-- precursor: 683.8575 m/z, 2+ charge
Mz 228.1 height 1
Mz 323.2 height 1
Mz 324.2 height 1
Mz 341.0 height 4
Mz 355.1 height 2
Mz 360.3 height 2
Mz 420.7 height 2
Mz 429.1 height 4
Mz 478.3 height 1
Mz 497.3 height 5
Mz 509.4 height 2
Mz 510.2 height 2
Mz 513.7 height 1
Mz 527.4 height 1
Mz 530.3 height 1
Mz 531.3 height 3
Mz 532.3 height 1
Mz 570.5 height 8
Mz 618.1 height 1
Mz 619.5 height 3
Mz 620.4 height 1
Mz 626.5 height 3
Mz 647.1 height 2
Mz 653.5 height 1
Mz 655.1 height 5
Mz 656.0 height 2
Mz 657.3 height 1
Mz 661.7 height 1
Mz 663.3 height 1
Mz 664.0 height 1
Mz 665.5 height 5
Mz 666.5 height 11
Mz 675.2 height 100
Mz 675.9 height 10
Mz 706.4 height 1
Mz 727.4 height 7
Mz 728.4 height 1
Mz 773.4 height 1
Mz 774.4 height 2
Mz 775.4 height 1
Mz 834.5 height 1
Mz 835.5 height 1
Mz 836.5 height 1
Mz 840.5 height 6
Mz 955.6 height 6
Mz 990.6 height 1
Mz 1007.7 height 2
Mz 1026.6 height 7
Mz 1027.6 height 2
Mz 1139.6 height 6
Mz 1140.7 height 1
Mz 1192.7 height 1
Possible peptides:
#1 QVIADLTEHGQR, probability 0.99
Monoisotopic mass: 1365.7001 Da; Mass error: +0.3 ppm; Share of listed intensity explained: 65%; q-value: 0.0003; Protein match: GTPase Obg (obg, P20964); Residues: 102-113; Precursor neutral mass: 1365.700 Da; Residues the ladder does not order: Q1-V2, G10-R12
Peak labels: 675.2: p-H2O++ | 570.5: y10++ | 1026.6: y9+ | 727.4: y6+ | 1139.6: y10+ | 840.5: y7+ | 955.6: y8+ | 497.3: y4+ | 626.5: y5+ | 510.2: b5-NH3+ | 360.3: y3+ | 1027.6: y9+ M+1 | 1140.7: y10+ M+1 | 728.4: y6+ M+1

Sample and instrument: The sample derives from Bacillus subtilis subsp. subtilis str. 168. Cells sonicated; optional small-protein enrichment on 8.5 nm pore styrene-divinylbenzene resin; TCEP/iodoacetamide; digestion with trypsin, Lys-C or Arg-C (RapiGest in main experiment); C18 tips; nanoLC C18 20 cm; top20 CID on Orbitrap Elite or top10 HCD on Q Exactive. The sample: strain: 168 trp+; material: cells; extract: trypsin digest; method: LTQ Orbitrap Elite, CID. The proteins had been digested by trypsin. Fragmentation | CID. Expect fragment mass errors of up to 0.5 m/z.